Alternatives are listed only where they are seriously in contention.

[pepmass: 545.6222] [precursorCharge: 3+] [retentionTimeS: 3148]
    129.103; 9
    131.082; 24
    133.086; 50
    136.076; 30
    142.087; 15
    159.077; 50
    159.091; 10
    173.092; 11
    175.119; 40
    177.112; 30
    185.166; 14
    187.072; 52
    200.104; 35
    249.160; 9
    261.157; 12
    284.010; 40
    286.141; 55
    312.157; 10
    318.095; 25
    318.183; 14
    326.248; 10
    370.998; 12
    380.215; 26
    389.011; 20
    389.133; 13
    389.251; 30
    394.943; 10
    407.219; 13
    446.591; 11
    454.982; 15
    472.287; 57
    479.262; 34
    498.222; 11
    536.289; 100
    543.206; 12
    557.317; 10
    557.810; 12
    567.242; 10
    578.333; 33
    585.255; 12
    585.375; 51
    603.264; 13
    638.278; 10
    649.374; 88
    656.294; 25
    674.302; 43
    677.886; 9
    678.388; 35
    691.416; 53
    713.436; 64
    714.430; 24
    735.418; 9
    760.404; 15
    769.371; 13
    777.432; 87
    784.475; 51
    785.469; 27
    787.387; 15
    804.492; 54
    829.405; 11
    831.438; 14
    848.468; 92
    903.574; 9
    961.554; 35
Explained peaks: 131.08 a2, 159.08 b2, 173.09 int. TA, 175.12 y1, 200.10 int. AQ, 318.10 int. SDD, 380.22 y6-H2O++, 389.13 b4, 389.25 y3, 472.29 y4-CH4SO, 536.29 y4, 585.26 b6-H2O, 585.38 y5-CH4SO, 603.26 b6, 649.37 y5, 656.29 b7-H2O, 674.30 b7, 713.44 y6-CH4SO, 760.40 y6-NH3, 769.37 b8-H2O, 777.43 y6, 784.48 y7-CH4SO, 787.39 b8, 831.44 y7-NH3, 848.47 y7, 961.55 y8
Call: ASDDLTALAQIM[+15.9949]TIR (confidence 0.99)
Theoretical neutral mass: 1633.8345 Da
Backbone bonds with an ion: 10 of 14
Residues the ladder does not order: A1-S2, L5-T6, T13-I14

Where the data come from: The sample under study is from Homo sapiens. The proteins had been digested by trypsin. Note that fragmentation was by HCD.